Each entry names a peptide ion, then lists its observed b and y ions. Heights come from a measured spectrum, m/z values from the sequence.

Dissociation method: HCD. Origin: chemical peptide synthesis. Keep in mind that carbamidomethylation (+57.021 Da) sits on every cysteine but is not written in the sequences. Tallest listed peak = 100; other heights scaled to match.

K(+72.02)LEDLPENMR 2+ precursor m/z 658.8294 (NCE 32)
175.119 ... 100 [y1]
314.207 ... 16 [b2]
380.195 ... 3 [y6++]
420.202 ... 3 [y3]
443.250 ... 12 [b3]
506.253 ... 3 [b8++]
558.277 ... 16 [b4]
646.298 ... 29 [y5]
671.361 ... 3 [b5]
759.382 ... 12 [y6]
768.414 ... 1 [b6]
874.409 ... 19 [y7]
1003.451 ... 32 [y8]
1116.535 ... 11 [y9]

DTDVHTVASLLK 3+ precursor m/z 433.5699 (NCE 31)
147.113 ... 100 [y1]
187.144 ... 8 [y3++]
217.082 ... 79 [b2]
260.197 ... 46 [y2]
332.109 ... 1 [b3]
373.281 ... 9 [y3]
431.177 ... 3 [b4]
434.766 ... 64 [y8++]
460.313 ... 21 [y4]
484.300 ... 11 [y9++]
531.350 ... 47 [y5]
541.814 ... 57 [y10++]
568.236 ... 1 [b5]
592.338 ... 20 [y11++]
630.419 ... 21 [y6]
731.466 ... 47 [y7]
868.525 ... 7 [y8]

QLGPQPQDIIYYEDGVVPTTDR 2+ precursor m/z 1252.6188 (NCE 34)
175.119 ... 25 [y1]
396.224 ... 19 [b4]
589.294 ... 100 [y5]
688.362 ... 30 [y6]
844.452 ... 26 [y8]
959.479 ... 10 [y9]
1088.522 ... 15 [y10]
1251.585 ... 24 [y11]
1414.649 ... 29 [y12]
1527.733 ... 21 [y13]
1755.844 ... 6 [y15]
1980.955 ... 11 [y17]